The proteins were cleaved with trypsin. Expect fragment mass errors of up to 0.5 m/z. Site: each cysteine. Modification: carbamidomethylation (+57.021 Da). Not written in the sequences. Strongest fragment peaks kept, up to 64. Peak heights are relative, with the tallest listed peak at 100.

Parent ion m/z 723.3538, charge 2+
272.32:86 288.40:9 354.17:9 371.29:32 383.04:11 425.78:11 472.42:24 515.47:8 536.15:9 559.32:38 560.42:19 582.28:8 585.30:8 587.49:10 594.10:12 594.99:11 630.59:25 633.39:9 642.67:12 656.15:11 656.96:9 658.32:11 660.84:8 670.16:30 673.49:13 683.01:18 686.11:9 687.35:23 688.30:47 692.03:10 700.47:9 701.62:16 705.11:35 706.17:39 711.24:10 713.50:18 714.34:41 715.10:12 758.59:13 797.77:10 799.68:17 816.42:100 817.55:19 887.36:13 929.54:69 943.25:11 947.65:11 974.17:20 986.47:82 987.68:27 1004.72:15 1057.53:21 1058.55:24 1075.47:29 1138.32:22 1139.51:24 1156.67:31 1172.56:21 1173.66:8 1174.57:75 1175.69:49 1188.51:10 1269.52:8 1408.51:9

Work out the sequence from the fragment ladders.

Neutral precursor mass: 1444.693 Da, from m/z 723.3538 at charge 2+.

Stepping through the y ions from the C-terminus, beginning from water plus a proton (19.018):
y2 272.32: +253.30 = a gap consistent with P + R
y3 371.29: +98.97 = V
y4 472.42: +101.13 = T
y5 559.32: +86.90 = S
y6 688.30: +128.98 = E
y7 816.42: +128.12 = K/Q
y8 929.54: +113.12 = L/I
y9 986.47: +56.93 = G
y10 1057.53: +71.06 = A
y11 1172.56: +115.03 = D
Mass difference, last y ion to MH+: 273.14 = a gap consistent with C(+57.02) + L/I, or S + W

Series: b; read from: N-terminus; start: a proton (1.007):
b? 887.36: +886.35 = a gap, not read here
b? 1075.47: +188.11 = a gap consistent with G + M, or S + T
b? 1174.57: +99.10 = V
Subtract the last b ion from the whole peptide (MH+, less water): 253.12 = a gap consistent with P + R

The steps fix (273.14 Da)DAGL(K/Q)ESTV(253.30 Da), where a mass stands for residues that they leave open. Each L may be isoleucine.

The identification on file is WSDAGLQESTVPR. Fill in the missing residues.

273.14 = WS (calculated 273.111)
253.30 = PR (calculated 253.154)
Its calculated mass is 1444.695 Da, and the precursor gives 1444.693.

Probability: 99%
Assignments: 272.32 y(2) +PR, 371.29 y(3) +V, 472.42 y(4) +T, 559.32 y(5) +S, 688.30 y(6) +E, 816.42 y(7) +Q, 929.54 y(8) +L, 986.47 y(9) +G, 1057.53 y(10) +A, 1172.56 y(11) +D, 630.59 y(12)²⁺ +S, 887.36 b(8), 1075.47 b(10) +ST, 1174.57 b(11) +V, 354.17 y(3)-NH3, 714.34 p-H2O²⁺, 560.42 y(5) isotope, 817.55 y(7) isotope, 1173.66 y(11) isotope, 1175.69 b(11) isotope